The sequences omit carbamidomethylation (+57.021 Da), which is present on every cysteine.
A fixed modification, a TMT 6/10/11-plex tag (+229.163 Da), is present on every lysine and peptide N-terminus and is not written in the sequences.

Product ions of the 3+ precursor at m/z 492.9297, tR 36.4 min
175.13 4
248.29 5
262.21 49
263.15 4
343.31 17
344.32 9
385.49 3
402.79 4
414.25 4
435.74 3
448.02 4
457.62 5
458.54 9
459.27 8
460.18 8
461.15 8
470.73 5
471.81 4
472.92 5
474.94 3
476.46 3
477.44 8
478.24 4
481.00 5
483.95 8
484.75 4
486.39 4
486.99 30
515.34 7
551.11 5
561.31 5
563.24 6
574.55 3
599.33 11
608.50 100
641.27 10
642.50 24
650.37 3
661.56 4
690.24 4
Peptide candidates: {"VPHSHELADSR": 0.99}
PTMs: only the fixed ones
Formula: C60[13C]4H102N19[15N]O20
Calculated monoisotopic mass: 1475.7684 Da
Precursor mass error: -0.8 ppm
Matched intensity: 57%
Bonds covered: 7 of 10
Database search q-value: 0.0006
Protein: Uncharacterized protein (PAPYR_6449, A0ABQ8UHQ2)
Measured neutral mass: 1475.767 Da
Peak assignments:
608.50 b9++
262.21 y2
486.99 prec-H2O+++
599.33 b9-H2O++
458.54 b6++
515.34 b7++
563.24 b3
561.31 y5
690.24 y6
414.25 y7++
175.13 y1
650.37 b4

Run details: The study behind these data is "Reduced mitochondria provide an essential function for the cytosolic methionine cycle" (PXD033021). The material is from Paratrimastix pyriformis. Experimental condition: material: cells; tmt channels: differential centrifugation subcellular fractions (LOPIT). Digestion enzyme: trypsin. The instrument in this experiment was Orbitrap Fusion; ions were fragmented by CID. MS2 resolution: low (0.5 m/z tolerance).